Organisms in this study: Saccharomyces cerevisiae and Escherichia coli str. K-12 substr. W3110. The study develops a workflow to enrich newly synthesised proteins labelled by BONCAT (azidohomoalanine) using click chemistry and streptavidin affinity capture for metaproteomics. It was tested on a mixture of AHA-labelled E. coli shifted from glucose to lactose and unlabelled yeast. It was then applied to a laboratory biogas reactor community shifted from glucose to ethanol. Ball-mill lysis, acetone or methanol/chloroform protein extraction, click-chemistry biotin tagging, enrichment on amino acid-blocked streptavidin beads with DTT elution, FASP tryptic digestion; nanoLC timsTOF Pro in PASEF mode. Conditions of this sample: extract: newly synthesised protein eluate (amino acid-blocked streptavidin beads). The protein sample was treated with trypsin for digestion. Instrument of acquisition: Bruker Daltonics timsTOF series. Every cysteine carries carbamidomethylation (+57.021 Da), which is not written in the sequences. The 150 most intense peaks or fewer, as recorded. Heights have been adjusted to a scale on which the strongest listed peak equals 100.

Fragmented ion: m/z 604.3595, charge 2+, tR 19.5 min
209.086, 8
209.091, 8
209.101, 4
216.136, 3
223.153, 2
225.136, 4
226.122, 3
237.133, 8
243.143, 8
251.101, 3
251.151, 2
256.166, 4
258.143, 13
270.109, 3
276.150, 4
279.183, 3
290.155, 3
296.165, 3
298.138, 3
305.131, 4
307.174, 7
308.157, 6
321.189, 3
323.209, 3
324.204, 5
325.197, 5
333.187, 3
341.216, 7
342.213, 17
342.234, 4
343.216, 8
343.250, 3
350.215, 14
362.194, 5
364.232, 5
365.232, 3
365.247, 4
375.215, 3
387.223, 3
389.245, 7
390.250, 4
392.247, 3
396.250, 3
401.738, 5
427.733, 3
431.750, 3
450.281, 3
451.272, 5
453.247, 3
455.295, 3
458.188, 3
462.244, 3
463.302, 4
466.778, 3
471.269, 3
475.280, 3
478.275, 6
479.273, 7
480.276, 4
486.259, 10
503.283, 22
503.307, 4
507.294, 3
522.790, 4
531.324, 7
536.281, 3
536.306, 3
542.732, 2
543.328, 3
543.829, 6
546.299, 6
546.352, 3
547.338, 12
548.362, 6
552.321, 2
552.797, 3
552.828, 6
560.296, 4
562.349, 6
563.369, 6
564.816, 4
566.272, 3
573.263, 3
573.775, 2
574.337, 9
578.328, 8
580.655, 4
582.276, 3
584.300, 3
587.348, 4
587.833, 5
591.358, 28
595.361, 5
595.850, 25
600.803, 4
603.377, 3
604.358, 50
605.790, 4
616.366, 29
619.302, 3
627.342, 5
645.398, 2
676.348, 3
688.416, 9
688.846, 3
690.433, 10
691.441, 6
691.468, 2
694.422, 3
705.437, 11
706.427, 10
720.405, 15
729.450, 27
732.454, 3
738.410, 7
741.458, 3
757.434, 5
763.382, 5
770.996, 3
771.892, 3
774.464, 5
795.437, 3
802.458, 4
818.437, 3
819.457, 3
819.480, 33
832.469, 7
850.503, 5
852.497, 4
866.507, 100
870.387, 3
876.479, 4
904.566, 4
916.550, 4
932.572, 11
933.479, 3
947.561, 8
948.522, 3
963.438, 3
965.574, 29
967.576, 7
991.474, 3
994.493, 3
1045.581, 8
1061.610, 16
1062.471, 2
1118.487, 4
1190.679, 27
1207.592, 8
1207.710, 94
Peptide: NKVHIINLEK - 99%
Precursor error: -3.3 ppm | Matched intensity: 57% | Bond coverage: 9 of 9 | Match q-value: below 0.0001 | From protein: Small ribosomal subunit protein uS2 (rpsB, P0A7V2) | Protein positions: 36-45 | Protein's organism: Escherichia coli | Order not fixed by the main ion series: none
Assigned peaks:
  225.14 b2-H2O
  226.12 b2-NH3
  237.13 VH internal
  243.14 b2
  251.15 HI internal
  258.14 y2-H2O
  276.15 y2
  324.20 b3-H2O
  341.22 IIN internal
  342.21 b3
  343.22 b3+i
  350.22 VHI internal
  364.23 HII internal
  365.23 KVH internal
  389.25 y3
  401.74 b7-NH3^2
  462.24 b4-NH3
  463.30 VHII internal
  466.78 b8^2
  478.28 HIIN internal
  479.27 b4
  480.28 b4+i
  486.26 y4-NH3
  503.28 y4
  522.79 b9-NH3^2
  547.34 y9^2
  574.34 b5-H2O
  595.36 precursor-H2O^2
  595.85 precursor-NH3^2
  604.36 precursor^2
  616.37 y5
  688.42 b6-NH3
  705.44 b6
  729.45 y6
  802.46 b7-NH3
  819.48 b7
  866.51 y7
  904.57 a8
  932.57 b8
  947.56 y8-H2O
  965.57 y8
  1061.61 b9
  1207.71 precursor